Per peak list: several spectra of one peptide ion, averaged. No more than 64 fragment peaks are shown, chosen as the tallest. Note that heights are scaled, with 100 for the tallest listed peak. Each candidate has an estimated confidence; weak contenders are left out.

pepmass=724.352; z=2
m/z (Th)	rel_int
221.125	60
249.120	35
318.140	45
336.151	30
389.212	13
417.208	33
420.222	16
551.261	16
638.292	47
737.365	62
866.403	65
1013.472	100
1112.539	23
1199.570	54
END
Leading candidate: TFSVFEVSMMAAK
Assignment confidence: very high, 99%
Mods: none; Backbone bonds with an ion: 8 of 12
Interpreted peaks:
221.125	a2
249.120	b2
318.140	b3-H2O
336.151	b3
417.208	b4-H2O
420.222	y4
551.261	y5
638.292	y6
737.365	y7
866.403	y8
1013.472	y9
1112.539	y10
1199.570	y11

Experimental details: Organism: Zea mays. Fragment ions were generated by CID.